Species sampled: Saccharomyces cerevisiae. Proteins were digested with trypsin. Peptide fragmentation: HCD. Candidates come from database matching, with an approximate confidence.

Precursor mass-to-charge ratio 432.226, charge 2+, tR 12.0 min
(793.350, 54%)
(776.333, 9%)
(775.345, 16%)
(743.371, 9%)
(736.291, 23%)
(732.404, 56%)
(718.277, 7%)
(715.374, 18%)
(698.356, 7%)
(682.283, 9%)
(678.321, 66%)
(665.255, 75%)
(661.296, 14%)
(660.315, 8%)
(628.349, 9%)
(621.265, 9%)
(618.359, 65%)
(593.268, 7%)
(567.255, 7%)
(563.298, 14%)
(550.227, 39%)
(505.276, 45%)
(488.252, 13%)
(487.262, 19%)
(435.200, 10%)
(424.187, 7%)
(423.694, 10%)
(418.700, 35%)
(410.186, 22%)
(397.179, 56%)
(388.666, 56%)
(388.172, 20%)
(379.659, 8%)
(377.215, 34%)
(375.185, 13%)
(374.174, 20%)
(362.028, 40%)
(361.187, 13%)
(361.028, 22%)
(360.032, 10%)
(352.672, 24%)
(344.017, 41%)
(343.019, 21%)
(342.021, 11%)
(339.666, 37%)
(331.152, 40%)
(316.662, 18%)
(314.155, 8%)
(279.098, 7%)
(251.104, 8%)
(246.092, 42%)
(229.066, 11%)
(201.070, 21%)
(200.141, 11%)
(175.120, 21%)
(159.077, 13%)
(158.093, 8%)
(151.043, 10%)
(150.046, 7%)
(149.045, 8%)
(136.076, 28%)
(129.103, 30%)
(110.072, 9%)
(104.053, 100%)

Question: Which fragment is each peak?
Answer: 104.053 = imm M | 158.093 = y1-NH3 | 175.120 = y1 | 229.066 = b2-NH3 | 246.092 = b2 | 377.215 = y3 | 487.262 = y4-H2O | 488.252 = y4-NH3 | 505.276 = y4 | 618.359 = y5 | 715.374 = y6-NH3 | 732.404 = y6

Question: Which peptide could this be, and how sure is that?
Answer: MNLQTTR
Match probability: 0.99

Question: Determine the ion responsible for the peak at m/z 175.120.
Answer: The ion y1 accounts for m/z 175.120: the last residue (R), charge 1+.

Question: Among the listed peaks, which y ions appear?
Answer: y1, y3, y4, y5 and y6.

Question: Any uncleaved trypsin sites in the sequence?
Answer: None present.

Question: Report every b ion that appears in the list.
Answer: b2.